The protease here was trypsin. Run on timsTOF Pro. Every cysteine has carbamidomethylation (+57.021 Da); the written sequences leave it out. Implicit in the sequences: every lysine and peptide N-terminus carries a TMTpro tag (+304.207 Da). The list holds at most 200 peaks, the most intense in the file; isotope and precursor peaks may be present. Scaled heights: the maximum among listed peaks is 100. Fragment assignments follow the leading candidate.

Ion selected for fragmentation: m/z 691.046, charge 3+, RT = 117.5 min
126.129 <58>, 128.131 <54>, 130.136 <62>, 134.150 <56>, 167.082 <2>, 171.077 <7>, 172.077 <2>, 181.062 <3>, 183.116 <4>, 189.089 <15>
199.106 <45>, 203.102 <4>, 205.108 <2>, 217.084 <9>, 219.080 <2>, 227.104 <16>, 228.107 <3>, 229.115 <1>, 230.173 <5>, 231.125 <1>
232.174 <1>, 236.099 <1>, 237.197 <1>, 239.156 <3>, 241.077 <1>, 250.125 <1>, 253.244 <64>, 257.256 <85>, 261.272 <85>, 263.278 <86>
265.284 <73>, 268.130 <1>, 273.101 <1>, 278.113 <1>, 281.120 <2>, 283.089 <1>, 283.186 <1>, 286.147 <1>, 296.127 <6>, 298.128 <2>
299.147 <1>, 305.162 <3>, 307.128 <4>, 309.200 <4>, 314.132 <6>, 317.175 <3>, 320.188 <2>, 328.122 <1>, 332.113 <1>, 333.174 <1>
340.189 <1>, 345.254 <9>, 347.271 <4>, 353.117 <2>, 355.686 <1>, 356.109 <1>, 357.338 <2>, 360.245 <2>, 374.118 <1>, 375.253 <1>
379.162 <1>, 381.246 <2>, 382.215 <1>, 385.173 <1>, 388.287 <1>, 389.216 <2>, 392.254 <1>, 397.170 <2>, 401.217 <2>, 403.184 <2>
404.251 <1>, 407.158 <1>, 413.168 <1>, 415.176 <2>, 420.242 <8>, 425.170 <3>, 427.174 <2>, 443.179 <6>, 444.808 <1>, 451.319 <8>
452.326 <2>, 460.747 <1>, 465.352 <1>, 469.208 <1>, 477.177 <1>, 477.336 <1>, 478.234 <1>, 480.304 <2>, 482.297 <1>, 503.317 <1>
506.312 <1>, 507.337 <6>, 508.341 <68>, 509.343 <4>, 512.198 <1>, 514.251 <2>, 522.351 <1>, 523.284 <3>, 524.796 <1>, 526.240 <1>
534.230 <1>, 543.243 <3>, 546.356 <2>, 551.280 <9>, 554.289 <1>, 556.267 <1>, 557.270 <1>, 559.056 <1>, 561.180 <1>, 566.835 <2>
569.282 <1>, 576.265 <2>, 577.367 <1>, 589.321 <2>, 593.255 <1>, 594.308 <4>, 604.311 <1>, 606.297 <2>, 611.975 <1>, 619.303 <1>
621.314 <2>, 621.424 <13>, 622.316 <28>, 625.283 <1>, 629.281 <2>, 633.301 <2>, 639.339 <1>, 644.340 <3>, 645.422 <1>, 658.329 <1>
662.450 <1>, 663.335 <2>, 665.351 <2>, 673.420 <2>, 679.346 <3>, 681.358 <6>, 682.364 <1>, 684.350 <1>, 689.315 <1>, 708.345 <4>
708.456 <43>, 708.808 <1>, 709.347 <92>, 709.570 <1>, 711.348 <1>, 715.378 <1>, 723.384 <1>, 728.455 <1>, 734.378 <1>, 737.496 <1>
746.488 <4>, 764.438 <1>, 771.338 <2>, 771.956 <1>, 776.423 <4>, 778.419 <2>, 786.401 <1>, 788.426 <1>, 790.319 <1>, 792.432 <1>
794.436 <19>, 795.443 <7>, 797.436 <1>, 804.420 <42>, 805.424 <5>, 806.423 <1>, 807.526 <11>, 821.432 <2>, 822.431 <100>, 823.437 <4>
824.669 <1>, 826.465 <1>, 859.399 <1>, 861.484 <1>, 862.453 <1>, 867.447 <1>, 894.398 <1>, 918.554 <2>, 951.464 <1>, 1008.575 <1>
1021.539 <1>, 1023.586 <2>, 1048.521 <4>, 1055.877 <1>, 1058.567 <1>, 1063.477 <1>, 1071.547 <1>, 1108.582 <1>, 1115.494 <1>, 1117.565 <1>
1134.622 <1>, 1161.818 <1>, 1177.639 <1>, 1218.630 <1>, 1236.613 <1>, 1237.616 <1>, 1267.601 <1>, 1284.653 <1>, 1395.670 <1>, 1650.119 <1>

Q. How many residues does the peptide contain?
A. Its length is 14 residues.

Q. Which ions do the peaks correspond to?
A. 451.32 -> y1 +K, 508.34 -> y2 +G, 621.42 -> y3 +L, 708.46 -> y4 +S, 807.53 -> y5 +V, 1023.59 -> y7 +SE, 420.24 -> b1 +D, 551.28 -> b2 +M, 622.32 -> b3 +A, 709.35 -> b4 +S, 822.43 -> b5 +L, 1048.52 -> b7 +PE, 918.55 -> y6-H2O, 1134.62 -> y8-H2O, 604.31 -> b3-H2O, 804.42 -> b5-H2O, 523.28 -> a2, 681.36 -> a4, 794.44 -> a5, 314.13 -> PES internal, 403.18 -> SEVS internal, 443.18 -> PESE internal, 126.13 -> reporter ion, 128.13 -> reporter ion, 130.14 -> reporter ion, 134.15 -> reporter ion, 452.33 -> y1 isotope, 509.34 -> y2 isotope, 682.36 -> a4 isotope, 795.44 -> a5 isotope, 805.42 -> b5-H2O isotope, 806.42 -> b5-H2O 2nd isotope, 823.44 -> b5 isotope

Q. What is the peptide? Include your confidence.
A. DMASLPESEVSLGK
Posterior probability: 99%

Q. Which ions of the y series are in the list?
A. y1, y2, y3, y4, y5 and y7.

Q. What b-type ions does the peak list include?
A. b1, b2, b3, b4, b5 and b7.

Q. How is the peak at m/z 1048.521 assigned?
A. The peak at m/z 1048.521 is b7: the first 7 residues (DMASLPE), charge 1+.

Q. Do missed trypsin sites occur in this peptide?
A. Count: 0.